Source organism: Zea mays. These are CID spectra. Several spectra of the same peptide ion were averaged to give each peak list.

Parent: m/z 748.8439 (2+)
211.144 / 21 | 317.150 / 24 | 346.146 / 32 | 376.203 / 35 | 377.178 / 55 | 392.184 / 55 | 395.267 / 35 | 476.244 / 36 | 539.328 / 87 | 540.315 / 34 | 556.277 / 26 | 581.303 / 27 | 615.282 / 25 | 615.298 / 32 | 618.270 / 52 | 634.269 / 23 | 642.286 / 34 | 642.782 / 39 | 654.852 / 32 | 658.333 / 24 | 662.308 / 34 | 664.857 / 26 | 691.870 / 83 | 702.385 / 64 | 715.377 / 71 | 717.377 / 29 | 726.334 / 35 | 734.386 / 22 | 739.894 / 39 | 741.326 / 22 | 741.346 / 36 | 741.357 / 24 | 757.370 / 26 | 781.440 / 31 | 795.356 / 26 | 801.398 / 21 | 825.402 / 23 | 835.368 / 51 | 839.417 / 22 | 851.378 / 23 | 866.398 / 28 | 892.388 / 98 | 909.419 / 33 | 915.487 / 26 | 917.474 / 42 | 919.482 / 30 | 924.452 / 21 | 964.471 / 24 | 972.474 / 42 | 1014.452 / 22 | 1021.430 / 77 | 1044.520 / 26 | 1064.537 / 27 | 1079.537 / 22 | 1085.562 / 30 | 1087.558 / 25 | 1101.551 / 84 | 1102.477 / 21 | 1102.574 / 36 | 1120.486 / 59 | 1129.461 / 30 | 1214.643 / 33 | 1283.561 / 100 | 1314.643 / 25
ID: NVYVEGSWDNWK (0.90)
Formula: C69H93N17O21
Monoisotopic mass: 1495.6732 Da
Bond coverage: 5 of 11
Stretches of unproven order: N1-V2, S7-K12
Marked peaks:
1283.561  y10
892.388  y7
1021.430  y8
1120.486  y9
377.178  b3
392.184  internal YVE
835.368  y6
642.782  y10++ isotope
476.244  b4
662.308  b6
642.286  y10++
1102.477  y9-H2O